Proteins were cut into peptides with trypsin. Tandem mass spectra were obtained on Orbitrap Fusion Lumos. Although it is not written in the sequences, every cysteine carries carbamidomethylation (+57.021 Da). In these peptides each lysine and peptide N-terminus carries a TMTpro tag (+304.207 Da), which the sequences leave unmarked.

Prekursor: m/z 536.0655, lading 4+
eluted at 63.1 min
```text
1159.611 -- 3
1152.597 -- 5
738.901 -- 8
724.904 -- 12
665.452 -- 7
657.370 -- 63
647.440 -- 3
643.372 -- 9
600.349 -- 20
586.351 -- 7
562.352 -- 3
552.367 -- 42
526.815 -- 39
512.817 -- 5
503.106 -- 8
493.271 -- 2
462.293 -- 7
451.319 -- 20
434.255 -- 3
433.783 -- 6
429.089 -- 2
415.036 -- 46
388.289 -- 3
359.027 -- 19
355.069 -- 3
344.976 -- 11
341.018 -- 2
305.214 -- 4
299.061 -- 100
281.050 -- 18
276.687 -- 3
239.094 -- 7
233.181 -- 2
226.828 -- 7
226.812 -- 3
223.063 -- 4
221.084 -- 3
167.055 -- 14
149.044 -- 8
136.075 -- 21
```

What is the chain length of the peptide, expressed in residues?
Length: 10 residues.

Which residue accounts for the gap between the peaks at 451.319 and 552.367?
Difference 101.048, in line with threonine (T) (residue mass 101.048).

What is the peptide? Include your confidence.
1) EKGEFNYLTK, 99%

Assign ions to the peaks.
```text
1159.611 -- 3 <?>
1152.597 -- 5 <?>
738.901 -- 8 <b_7^2>
724.904 -- 12 <?>
665.452 -- 7 <y_3>
657.370 -- 63 <b_6^2>
647.440 -- 3 <y_3-H2O>
643.372 -- 9 <?>
600.349 -- 20 <b_5^2>
586.351 -- 7 <?>
562.352 -- 3 <?>
552.367 -- 42 <y_2>
526.815 -- 39 <b_4^2>
512.817 -- 5 <?>
503.106 -- 8 <?>
493.271 -- 2 <?>
462.293 -- 7 <b_3^2>
451.319 -- 20 <y_1>
434.255 -- 3 <b_1>
433.783 -- 6 <b_2^2>
429.089 -- 2 <?>
415.036 -- 46 <?>
388.289 -- 3 <?>
359.027 -- 19 <?>
355.069 -- 3 <?>
344.976 -- 11 <?>
341.018 -- 2 <?>
305.214 -- 4 <tag ion>
299.061 -- 100 <?>
281.050 -- 18 <?>
276.687 -- 3 <y_2^2>
239.094 -- 7 <?>
233.181 -- 2 <?>
226.828 -- 7 <?>
226.812 -- 3 <?>
223.063 -- 4 <?>
221.084 -- 3 <?>
167.055 -- 14 <?>
149.044 -- 8 <?>
136.075 -- 21 <immonium Y>
```

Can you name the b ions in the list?
b1, b2, b3, b4, b5, b6 and b7.